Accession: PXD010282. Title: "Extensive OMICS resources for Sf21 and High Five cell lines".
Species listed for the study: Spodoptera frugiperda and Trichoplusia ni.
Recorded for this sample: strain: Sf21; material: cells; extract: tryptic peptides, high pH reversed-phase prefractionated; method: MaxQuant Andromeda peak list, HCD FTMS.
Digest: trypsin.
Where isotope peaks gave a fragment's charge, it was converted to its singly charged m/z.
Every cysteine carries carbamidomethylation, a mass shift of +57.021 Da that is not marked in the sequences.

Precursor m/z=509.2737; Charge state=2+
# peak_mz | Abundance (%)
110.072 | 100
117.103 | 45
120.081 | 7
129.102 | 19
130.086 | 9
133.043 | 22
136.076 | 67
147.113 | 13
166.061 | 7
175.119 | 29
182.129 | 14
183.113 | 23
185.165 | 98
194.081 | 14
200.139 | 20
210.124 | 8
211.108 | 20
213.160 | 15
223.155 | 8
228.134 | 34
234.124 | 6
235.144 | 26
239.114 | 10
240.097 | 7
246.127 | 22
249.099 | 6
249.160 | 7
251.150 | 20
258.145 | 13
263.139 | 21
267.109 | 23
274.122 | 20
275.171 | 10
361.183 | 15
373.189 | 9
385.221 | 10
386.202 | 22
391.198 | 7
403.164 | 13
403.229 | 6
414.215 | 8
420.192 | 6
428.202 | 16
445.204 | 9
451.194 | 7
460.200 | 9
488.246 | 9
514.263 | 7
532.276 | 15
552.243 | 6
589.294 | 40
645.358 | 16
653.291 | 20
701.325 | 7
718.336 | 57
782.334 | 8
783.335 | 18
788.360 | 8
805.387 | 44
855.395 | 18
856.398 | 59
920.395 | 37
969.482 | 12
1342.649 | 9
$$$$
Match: VICLEQQK (low) or VLCLEQQK (low)
These differ only by I and L, which have the same mass.
Measured neutral mass: 1016.533 Da
Annotation under the best match: 129.102 [y1-H2O]; 130.086 [y1-NH3]; 133.043 [imm C(cam)]; 147.113 [y1]; 185.165 [a2]; 213.160 [b2]; 258.145 [y2-NH3]; 275.171 [y2]; 373.189 [b3]; 385.221 [y3-H2O]; 386.202 [y3-NH3]; 403.164 [int(CLE)]; 403.229 [y3]; 514.263 [y4-H2O]; 532.276 [y4]; 645.358 [y5]; 788.360 [y6-NH3]; 805.387 [y6]